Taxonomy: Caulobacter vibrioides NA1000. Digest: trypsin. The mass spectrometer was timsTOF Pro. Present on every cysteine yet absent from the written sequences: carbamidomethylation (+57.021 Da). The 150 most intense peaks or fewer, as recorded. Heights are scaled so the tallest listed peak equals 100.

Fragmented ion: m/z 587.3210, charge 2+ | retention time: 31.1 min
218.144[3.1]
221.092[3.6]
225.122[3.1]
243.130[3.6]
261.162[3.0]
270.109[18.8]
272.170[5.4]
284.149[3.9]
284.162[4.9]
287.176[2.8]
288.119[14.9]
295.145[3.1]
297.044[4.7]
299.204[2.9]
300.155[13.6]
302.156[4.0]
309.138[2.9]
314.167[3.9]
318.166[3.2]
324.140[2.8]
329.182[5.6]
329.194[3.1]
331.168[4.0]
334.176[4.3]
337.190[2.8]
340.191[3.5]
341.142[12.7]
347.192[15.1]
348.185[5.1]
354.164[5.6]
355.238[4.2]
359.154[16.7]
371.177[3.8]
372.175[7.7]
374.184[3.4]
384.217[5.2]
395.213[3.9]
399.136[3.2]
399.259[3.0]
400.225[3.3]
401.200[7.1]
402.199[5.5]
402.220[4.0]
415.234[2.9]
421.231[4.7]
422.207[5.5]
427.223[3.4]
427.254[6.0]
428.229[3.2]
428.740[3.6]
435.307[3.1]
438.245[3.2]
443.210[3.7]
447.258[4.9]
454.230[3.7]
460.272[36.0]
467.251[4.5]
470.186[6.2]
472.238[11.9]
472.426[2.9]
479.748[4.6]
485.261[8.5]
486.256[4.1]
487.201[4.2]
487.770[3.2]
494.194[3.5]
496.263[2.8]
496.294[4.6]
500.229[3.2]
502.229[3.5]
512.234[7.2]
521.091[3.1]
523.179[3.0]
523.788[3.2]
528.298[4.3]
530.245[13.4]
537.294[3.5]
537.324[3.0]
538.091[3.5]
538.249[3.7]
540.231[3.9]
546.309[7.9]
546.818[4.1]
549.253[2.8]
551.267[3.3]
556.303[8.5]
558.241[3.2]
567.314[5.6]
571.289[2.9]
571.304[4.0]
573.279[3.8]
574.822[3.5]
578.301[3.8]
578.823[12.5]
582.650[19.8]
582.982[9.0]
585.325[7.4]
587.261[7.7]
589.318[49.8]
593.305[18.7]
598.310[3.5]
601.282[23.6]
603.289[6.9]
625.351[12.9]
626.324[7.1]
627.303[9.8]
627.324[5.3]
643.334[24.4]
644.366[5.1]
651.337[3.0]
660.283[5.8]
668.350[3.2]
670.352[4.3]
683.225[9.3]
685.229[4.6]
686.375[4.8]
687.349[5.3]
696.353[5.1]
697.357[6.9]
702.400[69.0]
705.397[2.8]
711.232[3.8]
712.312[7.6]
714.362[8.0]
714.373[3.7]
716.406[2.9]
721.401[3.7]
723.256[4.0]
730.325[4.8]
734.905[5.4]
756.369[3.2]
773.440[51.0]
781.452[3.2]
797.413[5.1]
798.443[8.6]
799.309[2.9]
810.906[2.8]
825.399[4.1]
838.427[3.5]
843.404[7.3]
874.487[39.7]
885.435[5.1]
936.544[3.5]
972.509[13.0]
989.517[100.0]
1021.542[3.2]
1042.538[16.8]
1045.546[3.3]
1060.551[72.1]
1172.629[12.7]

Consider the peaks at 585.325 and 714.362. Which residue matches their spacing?
With a residue mass of 129.043, glutamate (E) matches the gap of 129.037.

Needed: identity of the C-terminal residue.
Lysine, i.e. K.

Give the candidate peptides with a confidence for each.
1. IADTALELEAK (high)

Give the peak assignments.
ADT-H2O internal 270.109
ADT internal 288.119
b3 300.155
y3-H2O 329.182
y3 347.192
ELE-H2O internal 354.164
ADTA internal 359.154
ELE internal 372.175
b4 401.200
ALEL internal 427.254
y8-H2O++ 428.740
ELEA internal 443.210
b5-H2O 454.230
y4 460.272
b5 472.238
LELE internal 485.261
y9-H2O++ 486.256
b6-H2O 567.314
y5-H2O 571.304
b6 585.325
y5 589.318
a7 686.375
b7-H2O 696.353
y6 702.400
b7 714.362
y7 773.440
y8 874.487
y9 989.517
y10-H2O 1042.538
y10 1060.551

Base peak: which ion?
At m/z 989.517: y9, corresponding to the last 9 residues (DTALELEAK), charge 1+.

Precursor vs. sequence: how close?
Against the calculated m/z of 587.3217, the error is -1.2 ppm.